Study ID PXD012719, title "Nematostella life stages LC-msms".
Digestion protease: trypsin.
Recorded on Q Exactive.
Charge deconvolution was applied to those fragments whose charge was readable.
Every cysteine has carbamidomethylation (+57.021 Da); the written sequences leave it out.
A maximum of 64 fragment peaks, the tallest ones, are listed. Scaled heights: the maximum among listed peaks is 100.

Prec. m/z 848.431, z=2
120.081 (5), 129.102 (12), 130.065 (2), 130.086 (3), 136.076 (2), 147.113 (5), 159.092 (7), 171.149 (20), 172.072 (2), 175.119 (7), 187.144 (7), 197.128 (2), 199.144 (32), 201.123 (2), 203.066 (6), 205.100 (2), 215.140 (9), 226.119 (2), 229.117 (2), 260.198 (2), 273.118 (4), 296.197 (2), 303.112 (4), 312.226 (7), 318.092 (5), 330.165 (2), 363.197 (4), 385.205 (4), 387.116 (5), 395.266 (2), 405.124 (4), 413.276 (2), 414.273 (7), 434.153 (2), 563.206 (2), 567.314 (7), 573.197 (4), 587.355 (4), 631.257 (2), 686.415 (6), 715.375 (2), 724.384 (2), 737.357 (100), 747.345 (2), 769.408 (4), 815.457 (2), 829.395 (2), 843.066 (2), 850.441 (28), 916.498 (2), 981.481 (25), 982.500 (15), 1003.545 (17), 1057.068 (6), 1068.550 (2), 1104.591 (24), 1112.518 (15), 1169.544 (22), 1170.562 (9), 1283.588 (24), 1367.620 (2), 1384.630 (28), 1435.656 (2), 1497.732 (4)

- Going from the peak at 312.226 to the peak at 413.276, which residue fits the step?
  The difference is 101.050, which corresponds to threonine (T), residue mass 101.048.

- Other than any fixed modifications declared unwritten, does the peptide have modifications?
  Modifications to report: none.

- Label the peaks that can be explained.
  y1 +R: 175.119
y3 +ST: 363.197
y6 +PNY: 737.357
y7 +I: 850.441
y8 +M: 981.481
y9 +M: 1112.518
y10 +G: 1169.544
y11 +N: 1283.588
y12 +T: 1384.630
y13 +I: 1497.732
b2 +VV: 199.144
b3 +I: 312.226
b4 +T: 413.276
b7 +NGM: 715.375
y12-NH3: 1367.620
b4-H2O: 395.266
b6-NH3: 567.314
b8-NH3: 829.395
a2: 171.149
internal NG: 172.072
internal IT-CO: 187.144
internal IT-H2O: 197.128
internal IT: 215.140
internal TNG: 273.118
internal NGM: 303.112
internal NGMM: 434.153
immonium Y: 136.076

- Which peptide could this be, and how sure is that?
  1. VVITNGMMIPNYSTR: 99%

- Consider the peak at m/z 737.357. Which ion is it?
  The ion observed at m/z 737.357 is y6. It represents the last 6 residues (PNYSTR), charge 1+.

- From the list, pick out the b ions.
  b2, b3, b4 and b7.

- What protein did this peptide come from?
  Urocanate hydratase (NEMVEDRAFT_v1g239590, A7RNH9), residues 174 to 188.

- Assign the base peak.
  m/z 737.357 = y6; the last 6 residues (PNYSTR), charge 1+.